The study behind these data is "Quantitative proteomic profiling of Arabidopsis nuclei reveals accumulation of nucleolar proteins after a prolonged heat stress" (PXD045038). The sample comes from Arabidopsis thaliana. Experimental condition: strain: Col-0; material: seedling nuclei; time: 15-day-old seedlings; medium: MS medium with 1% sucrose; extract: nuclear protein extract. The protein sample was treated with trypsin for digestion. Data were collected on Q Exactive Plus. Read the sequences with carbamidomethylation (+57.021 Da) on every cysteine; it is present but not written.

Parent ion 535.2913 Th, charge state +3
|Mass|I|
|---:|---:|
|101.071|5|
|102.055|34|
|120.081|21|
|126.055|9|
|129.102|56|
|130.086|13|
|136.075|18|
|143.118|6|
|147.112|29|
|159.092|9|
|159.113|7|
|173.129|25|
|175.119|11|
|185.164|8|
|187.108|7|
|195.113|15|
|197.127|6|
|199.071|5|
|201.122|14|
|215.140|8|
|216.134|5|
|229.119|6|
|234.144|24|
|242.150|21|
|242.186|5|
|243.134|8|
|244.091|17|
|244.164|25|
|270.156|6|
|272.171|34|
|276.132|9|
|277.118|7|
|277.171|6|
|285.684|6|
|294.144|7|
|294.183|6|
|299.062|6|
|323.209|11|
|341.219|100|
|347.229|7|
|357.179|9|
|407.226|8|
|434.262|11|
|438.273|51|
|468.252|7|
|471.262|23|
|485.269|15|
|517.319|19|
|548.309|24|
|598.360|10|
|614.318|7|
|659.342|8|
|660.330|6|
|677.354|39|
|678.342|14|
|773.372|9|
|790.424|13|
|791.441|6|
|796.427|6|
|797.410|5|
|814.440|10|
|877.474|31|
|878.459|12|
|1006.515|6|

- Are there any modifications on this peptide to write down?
  None.

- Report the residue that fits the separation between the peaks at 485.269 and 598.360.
  Spacing 113.091 -> leucine or isoleucine (L/I), residue mass 113.084.

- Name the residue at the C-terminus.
  K (lysine).

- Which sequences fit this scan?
  LKDQIESLENSLSK
Match confidence: near certain

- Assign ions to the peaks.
  101.071  imm Q
102.055  imm E
129.102  y1-H2O
130.086  y1-NH3
147.112  y1
216.134  y2-H2O
234.144  y2
242.186  b2
347.229  y3
357.179  DQI internal
434.262  y4
468.252  b4-NH3
485.269  b4
548.309  y5
598.360  b5
659.342  y6-H2O
660.330  y6-NH3
677.354  y6
790.424  y7
796.427  b7-H2O
797.410  b7-NH3
814.440  b7
877.474  y8
1006.515  y9

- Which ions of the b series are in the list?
  b2, b4, b5 and b7.